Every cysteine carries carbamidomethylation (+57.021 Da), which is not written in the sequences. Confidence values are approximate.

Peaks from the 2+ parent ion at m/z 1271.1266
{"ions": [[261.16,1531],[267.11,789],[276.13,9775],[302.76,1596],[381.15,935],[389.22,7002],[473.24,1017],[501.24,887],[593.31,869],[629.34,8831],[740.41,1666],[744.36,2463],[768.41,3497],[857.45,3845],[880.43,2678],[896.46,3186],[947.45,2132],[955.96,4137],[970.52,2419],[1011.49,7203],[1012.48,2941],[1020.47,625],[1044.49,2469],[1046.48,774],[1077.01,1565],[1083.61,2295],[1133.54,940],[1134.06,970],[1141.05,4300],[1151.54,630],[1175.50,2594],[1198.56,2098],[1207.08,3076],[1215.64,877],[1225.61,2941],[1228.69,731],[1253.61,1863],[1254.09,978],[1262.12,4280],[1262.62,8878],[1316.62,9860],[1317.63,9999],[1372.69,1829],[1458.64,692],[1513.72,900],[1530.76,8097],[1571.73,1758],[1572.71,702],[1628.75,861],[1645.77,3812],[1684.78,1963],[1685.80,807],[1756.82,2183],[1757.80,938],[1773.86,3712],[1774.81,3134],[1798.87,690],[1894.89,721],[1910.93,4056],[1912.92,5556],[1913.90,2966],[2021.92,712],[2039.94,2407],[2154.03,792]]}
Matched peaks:
y2 +NK: 261.16
y4 +PD: 473.24
y5 +R: 629.34
y6 +D: 744.36
y7 +I: 857.45
y8 +I: 970.52
y9 +L: 1083.61
y11 +CE: 1372.69
y13 +GT: 1530.76
y14 +D: 1645.77
y15 +Q: 1773.86
y16 +H: 1910.93
y16++: 955.96
y17 +E: 2039.94
y17++: 1020.47
y18++ +I: 1077.01
y19++ +I: 1133.54
b2 +FQ: 276.13
b3 +I: 389.22
b6 +IEH: 768.41
b7 +Q: 896.46
b8 +D: 1011.49
b12: 1458.64
b13 +L: 1571.73
b14 +I: 1684.78
b16 +ID: 1912.92
b19++ +RPD: 1141.05
y13-NH3: 1513.72
y14-NH3: 1628.75
y15-NH3: 1756.82
y16-NH3++: 947.45
y17-H2O: 2021.92
b10-H2O: 1151.54
b16-H2O: 1894.89
a6: 740.41
prec-H2O++: 1262.12
prec-NH3++: 1262.62
int. EH: 267.11
int. HQD: 381.15
Ranked matches:
  FQIIEHQDGTCELIIDRPDNK (0.99)
Formula: C109H173N31O37S | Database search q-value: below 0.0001 | Protein: Stretchin-Mlck, isoform R (Strn-Mlck, A1ZA73) | Protein positions: 1114-1134

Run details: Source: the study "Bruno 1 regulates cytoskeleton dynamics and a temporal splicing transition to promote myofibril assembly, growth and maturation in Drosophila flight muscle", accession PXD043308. Organism(s): Drosophila melanogaster. The sample: material: flight muscle. Protease used: trypsin. The spectra come from Q Exactive HF, and fragmentation was by HCD.